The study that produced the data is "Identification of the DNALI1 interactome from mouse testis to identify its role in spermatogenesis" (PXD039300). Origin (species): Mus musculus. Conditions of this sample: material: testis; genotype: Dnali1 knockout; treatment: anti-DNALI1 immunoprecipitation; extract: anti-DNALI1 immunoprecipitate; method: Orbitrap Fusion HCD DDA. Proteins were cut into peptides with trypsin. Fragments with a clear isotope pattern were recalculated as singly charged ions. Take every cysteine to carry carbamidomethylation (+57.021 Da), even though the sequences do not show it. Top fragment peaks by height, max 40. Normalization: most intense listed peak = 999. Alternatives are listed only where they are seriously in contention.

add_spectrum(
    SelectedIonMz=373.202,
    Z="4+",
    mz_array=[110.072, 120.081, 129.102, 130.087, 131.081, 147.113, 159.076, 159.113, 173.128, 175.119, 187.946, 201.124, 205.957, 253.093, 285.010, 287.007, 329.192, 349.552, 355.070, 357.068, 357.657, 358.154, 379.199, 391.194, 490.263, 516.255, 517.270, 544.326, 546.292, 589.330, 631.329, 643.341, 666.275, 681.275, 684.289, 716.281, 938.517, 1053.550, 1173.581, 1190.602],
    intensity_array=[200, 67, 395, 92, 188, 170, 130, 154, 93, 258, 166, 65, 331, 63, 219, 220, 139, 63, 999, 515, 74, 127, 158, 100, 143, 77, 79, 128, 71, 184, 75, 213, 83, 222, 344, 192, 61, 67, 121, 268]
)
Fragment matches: 110.072 = H immonium | 173.128 = a2 | 175.119 = y1 | 201.124 = b2 | 544.326 = y4 | 938.517 = y7 | 1053.550 = y8 | 1173.581 = y9-NH3 | 1190.602 = y9
Peptide: ISVHDHEKQQLR (confidence 0.99)
Chemical formula: C63H104N22O20 | Calculated monoisotopic mass: 1488.7797 Da | Explained intensity: 17% | Bonds covered: 6 of 11 | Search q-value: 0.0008 | Protein match: Golgi-associated RAB2B interactor protein 3 (Garin3, Q5STT6) | Position in protein: 137-148 | Taxon: Mus musculus | Measured neutral mass: 1488.779 Da